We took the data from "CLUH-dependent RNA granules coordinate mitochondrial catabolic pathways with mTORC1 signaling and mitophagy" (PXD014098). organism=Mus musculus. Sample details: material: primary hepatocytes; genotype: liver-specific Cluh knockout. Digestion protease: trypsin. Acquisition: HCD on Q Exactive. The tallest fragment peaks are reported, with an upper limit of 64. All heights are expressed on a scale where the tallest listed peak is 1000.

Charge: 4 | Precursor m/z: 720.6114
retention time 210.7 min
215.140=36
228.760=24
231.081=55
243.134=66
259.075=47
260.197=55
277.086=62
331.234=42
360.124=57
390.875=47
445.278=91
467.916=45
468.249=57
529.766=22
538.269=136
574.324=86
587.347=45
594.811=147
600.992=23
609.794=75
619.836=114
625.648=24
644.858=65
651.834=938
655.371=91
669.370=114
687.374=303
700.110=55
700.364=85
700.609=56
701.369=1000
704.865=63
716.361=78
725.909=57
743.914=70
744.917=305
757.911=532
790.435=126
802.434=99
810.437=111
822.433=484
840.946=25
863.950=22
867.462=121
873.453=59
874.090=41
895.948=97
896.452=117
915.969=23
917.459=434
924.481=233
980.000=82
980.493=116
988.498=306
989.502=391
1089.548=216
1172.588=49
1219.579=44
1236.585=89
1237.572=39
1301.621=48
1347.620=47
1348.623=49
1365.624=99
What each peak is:
b13(2+) 701.369
b12(2+) 651.834
b14(2+) 757.911
b15(2+) 822.433
y8 917.459
y9 988.498
y10 1089.548
b11(2+) 594.811
b10(2+) 538.269
b16(2+) 13C 896.452
y7 802.434
y12 1365.624
b16(2+) 895.948
y4 445.278
y11 1236.585
y5 574.324
p-17(4+) 716.361
y11-18(2+) 609.794
internal-LE 243.134
internal-M[Oxidation]E 277.086
b13(3+) 13C 468.249
y2 260.197
y11-64 1172.588
y12-18 13C 1348.623
b24-18(2+) 1301.621
y12-18 1347.620
internal-M[Oxidation]E-18 259.075
b13(3+) 467.916
y3 331.234
b24(3+) 874.090
internal-TL 215.140
Leading candidate: RM[Oxidation]ETRGAGVTLNVLEM[Oxidation]TADDLENALK (prob. 0.99)
PTMs: oxidation on M2 and oxidation on M16
Chemical formula: C118H203N35O44S2
Monoisotopic mass: 2878.4165 Da
Precursor error: +0.0 ppm
Matched intensity: 65%